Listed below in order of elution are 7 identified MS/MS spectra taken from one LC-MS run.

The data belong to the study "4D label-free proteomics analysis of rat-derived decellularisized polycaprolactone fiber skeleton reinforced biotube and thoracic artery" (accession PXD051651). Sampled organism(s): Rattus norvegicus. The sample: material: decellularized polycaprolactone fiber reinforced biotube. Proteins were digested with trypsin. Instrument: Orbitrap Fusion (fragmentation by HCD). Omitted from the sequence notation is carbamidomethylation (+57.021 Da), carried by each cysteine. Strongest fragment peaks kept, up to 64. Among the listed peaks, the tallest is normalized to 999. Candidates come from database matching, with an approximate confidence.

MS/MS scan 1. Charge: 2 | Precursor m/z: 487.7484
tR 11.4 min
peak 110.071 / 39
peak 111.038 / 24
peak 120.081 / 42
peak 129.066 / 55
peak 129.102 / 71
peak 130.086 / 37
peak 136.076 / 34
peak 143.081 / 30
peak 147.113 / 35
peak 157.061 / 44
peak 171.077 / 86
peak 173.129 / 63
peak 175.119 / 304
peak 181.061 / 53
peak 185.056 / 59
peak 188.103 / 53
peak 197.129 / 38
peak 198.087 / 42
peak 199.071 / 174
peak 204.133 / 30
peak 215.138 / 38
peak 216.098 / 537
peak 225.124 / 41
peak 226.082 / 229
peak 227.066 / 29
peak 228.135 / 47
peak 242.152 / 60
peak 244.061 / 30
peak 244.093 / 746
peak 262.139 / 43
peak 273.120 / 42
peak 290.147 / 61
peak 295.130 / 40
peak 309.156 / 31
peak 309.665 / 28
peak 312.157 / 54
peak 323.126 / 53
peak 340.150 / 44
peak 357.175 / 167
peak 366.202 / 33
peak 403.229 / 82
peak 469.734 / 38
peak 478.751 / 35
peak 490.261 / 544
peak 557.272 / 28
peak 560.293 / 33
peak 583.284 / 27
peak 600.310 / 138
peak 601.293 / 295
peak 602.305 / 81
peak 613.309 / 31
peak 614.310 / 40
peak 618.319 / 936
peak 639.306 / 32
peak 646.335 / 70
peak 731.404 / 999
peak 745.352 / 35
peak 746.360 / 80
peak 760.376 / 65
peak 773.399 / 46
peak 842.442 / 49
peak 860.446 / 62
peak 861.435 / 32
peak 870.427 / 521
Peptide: NEIQSIDR
Confidence: 99%
Fragment assignments: y6+ (731.404), y5+ (618.319), b2+ (244.093), y4+ (490.261), a2+ (216.098), y1+ (175.119), y5-NH3+ (601.293), b2-H2O+ (226.082), b3+ (357.175), y5-H2O+ (600.310), y3+ (403.229), y7+ (860.446), y2+ (290.147), internal IQ (242.152), y7-H2O+ (842.442), b3-NH3+ (340.150), y2-NH3+ (273.120), y6++ (366.202), b2-NH3+ (227.066), y5++ (309.665)

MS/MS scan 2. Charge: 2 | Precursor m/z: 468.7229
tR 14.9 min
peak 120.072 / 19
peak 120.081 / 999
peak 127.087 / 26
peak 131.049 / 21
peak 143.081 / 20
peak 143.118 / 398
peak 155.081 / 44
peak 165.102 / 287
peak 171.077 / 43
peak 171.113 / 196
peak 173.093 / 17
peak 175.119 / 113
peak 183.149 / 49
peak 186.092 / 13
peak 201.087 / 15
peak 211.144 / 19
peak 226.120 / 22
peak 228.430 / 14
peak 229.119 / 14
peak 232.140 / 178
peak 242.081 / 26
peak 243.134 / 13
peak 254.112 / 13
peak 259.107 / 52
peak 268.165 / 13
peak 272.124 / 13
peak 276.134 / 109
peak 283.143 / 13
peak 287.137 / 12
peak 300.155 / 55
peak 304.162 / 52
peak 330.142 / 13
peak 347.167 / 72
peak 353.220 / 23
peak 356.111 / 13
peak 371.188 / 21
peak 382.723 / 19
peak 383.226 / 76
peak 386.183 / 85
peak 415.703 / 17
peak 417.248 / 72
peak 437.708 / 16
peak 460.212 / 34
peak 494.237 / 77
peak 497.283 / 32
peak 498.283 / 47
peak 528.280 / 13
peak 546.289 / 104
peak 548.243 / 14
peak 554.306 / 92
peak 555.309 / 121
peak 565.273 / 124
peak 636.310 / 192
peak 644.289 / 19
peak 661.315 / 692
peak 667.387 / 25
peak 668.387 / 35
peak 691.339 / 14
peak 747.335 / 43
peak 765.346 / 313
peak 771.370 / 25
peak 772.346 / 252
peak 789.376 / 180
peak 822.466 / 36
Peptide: FQDELER
Confidence: 99%
Fragment assignments: F immonium (120.081), y5+ (661.315), y6-NH3+ (772.346), y6+ (789.376), y1+ (175.119), b2+ (276.134), y4+ (546.289), y6-H2O++ (386.183), y3+ (417.248), b2-NH3+ (259.107), y2+ (304.162), precursor-NH3++ (460.212), y6-H2O+ (771.370), y5-NH3+ (644.289), y4-H2O+ (528.280), internal EL (243.134), y2-NH3+ (287.137)

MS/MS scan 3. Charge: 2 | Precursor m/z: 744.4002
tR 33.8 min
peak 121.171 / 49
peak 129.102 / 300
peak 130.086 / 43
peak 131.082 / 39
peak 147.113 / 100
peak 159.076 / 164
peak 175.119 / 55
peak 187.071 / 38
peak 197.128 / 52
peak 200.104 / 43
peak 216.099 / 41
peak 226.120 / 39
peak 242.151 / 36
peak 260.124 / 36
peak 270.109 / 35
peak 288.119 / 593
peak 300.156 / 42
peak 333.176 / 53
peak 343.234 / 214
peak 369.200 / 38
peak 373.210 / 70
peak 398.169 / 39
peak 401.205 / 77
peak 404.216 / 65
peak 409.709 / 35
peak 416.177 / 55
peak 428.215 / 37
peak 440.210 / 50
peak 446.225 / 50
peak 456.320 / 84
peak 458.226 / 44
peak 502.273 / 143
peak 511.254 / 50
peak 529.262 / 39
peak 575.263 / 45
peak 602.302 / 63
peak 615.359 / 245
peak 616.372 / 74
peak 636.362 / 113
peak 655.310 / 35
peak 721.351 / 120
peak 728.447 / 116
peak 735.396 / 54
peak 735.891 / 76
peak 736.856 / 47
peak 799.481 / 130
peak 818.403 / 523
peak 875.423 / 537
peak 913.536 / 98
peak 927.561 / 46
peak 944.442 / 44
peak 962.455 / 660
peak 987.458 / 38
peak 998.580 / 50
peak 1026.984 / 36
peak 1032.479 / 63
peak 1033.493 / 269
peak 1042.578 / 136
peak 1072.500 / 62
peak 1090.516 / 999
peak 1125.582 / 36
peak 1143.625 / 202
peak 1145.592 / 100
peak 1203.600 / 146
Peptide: TDKTESQLELPVK
Confidence: 99%
Fragment assignments: y1-H2O+ (129.102), y3+ (343.234), y10+ (1143.625), y9+ (1042.578), y11++ (636.362), y1+ (147.113), y8+ (913.536), y4+ (456.320), precursor-NH3++ (735.891), b9+ (1032.479), precursor-H2O++ (735.396), b4+ (446.225), b5+ (575.263), y1-NH3+ (130.086), b4-H2O+ (428.215)

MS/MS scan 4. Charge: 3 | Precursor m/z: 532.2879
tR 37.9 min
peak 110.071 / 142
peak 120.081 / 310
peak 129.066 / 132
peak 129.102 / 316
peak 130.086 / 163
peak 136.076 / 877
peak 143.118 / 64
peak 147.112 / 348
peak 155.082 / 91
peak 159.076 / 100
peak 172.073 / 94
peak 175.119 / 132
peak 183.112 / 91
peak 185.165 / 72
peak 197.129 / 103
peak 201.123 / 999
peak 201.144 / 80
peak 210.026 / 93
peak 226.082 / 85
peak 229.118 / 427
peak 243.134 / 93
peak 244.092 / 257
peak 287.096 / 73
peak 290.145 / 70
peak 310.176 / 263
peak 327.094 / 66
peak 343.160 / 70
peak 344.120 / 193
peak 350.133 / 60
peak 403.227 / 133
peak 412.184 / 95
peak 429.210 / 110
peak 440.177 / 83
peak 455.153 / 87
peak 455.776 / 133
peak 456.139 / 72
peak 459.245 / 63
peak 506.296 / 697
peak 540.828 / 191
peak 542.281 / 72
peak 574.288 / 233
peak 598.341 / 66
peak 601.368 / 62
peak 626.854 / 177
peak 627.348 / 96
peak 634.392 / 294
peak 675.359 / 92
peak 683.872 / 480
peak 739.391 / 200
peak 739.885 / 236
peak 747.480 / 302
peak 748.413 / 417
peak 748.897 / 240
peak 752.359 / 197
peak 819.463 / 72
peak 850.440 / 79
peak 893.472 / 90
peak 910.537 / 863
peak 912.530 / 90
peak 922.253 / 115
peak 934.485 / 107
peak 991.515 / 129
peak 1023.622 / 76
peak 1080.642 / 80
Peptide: VENGDGIYLKPVYK
Confidence: 99%
Fragment assignments: a2+ (201.123), Y immonium (136.076), y7+ (910.537), y4+ (506.296), y12++ (683.872), b2+ (229.118), y1+ (147.112), y1-H2O+ (129.102), y6+ (747.480), y5+ (634.392), y2+ (310.176), internal EN (244.092), y13-NH3++ (739.885), y13-H2O++ (739.391), internal NGDG (344.120), y9++ (540.828), y11++ (626.854), y1-NH3+ (130.086), y7++ (455.776), internal PV (197.129), internal NG (172.073), y12-NH3++ (675.359), internal EN-H2O (226.082), y9+ (1080.642), y8+ (1023.622), internal NGD (287.096), b3+ (343.160), y10++ (598.341)

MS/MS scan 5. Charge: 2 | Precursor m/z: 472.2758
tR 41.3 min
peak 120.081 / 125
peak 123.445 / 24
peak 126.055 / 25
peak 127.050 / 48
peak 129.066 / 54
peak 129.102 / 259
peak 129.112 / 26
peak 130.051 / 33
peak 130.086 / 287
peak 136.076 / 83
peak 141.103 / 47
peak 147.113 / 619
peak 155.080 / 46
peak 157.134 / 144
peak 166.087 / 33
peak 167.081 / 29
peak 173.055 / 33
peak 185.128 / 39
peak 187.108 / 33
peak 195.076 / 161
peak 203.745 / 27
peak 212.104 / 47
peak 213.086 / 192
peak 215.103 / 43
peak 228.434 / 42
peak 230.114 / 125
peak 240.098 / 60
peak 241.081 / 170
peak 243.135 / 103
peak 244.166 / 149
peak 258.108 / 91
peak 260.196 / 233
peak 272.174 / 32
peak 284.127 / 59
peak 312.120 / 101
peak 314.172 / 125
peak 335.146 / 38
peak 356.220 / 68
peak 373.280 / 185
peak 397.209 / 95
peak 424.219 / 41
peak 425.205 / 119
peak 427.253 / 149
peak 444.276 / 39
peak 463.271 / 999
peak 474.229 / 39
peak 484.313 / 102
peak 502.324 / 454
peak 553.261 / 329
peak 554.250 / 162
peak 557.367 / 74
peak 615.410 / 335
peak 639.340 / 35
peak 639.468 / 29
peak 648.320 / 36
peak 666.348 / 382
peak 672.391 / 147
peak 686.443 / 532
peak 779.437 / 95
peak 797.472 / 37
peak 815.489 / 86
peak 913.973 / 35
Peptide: QEALELIK
Confidence: 99%
Fragment assignments: precursor-H2O++ (463.271), y1+ (147.113), y6+ (686.443), y4+ (502.324), b6-H2O+ (666.348), y5+ (615.410), b5-H2O+ (553.261), y1-NH3+ (130.086), y1-H2O+ (129.102), y2+ (260.196), y3+ (373.280), b2-NH3+ (241.081), b5-NH3+ (554.250), internal ALEL (427.253), internal AL-CO (157.134), a2+ (230.114), internal EAL (314.172), b4-NH3+ (425.205), internal LE (243.135), y4-H2O+ (484.313), b3-NH3+ (312.120), b2+ (258.108), y7+ (815.489), internal LEL (356.220), b2-H2O+ (240.098), b4-H2O+ (424.219), internal AL (185.128), y7-H2O+ (797.472)

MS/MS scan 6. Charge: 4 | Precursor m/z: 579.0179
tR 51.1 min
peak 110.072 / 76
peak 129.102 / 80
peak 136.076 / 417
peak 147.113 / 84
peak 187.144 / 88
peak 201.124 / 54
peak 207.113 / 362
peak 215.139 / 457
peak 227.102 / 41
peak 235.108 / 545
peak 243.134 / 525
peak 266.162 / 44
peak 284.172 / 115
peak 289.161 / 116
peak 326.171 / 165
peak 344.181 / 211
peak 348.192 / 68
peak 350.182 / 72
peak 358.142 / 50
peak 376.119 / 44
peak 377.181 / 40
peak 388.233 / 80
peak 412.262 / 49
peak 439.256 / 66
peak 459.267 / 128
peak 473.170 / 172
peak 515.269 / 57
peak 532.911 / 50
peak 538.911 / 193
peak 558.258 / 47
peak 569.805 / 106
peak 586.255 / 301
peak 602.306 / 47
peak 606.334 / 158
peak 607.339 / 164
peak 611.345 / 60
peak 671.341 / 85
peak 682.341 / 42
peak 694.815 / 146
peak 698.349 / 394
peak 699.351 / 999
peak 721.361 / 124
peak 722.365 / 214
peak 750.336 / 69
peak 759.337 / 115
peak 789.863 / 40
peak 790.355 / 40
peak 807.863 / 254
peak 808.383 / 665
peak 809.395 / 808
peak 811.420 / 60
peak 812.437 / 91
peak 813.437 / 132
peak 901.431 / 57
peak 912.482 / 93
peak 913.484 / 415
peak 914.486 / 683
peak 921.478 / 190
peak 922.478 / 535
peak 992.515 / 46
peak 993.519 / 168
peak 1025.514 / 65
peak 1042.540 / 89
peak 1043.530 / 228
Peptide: IPMEDIPEDEDKCSAWLHK
Confidence: 90%
Fragment assignments: b5+ (586.255), y13++ (807.863), y13+++ (538.911), internal PMED (473.170), internal DIP (326.171), y11++ (694.815), y2+ (284.172), y12++ (759.337), y1+ (147.113), y1-H2O+ (129.102), H immonium (110.072), y12-H2O++ (750.336), y8++ (515.269), y7+ (901.431), internal PME (358.142), a5+ (558.258), internal MED (376.119), y2-H2O+ (266.162)

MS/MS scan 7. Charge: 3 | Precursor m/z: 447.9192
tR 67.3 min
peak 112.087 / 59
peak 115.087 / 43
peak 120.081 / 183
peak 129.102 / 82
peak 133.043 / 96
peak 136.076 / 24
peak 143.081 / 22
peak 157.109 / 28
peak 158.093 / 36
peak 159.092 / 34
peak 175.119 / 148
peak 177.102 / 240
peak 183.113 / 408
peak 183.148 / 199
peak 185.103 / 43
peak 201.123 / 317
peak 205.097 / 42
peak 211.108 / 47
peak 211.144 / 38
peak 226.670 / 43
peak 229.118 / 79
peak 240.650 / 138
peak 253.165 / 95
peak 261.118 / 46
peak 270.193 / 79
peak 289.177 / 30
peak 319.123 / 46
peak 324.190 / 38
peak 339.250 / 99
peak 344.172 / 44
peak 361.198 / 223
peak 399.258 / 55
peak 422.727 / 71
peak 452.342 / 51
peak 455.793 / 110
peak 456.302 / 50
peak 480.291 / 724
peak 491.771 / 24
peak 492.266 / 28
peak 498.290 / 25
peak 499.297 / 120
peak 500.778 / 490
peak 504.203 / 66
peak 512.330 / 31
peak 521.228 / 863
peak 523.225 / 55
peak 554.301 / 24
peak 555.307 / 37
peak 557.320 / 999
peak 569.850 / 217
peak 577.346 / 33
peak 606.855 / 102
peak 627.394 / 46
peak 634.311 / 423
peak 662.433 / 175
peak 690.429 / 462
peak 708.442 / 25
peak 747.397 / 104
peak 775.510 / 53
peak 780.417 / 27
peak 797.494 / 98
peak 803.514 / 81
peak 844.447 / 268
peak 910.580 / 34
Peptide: EVLRPLLCWR
Confidence: 99%
Fragment assignments: y8++ (557.320), y3+ (521.228), b4-H2O+ (480.291), y7++ (500.778), b6-H2O+ (690.429), y4+ (634.311), a2+ (201.123), y6+ (844.447), y2+ (361.198), internal PL-CO (183.148), y1+ (175.119), b4-H2O++ (240.650), y5+ (747.397), y9++ (606.855), C(cam) immonium (133.043), b7-H2O+ (803.514), internal LR (270.193), b2+ (229.118), y6++ (422.727), y3-NH3+ (504.203), R-NH3 immonium (112.087), b2-H2O+ (211.108), y3++ (261.118), y2-NH3+ (344.172), internal PL (211.144), b3-H2O+ (324.190), y1-NH3+ (158.093), W immonium (159.092), b5-H2O+ (577.346), b5-H2O++ (289.177), y1-H2O+ (157.109), y7-NH3++ (492.266), b6+ (708.442)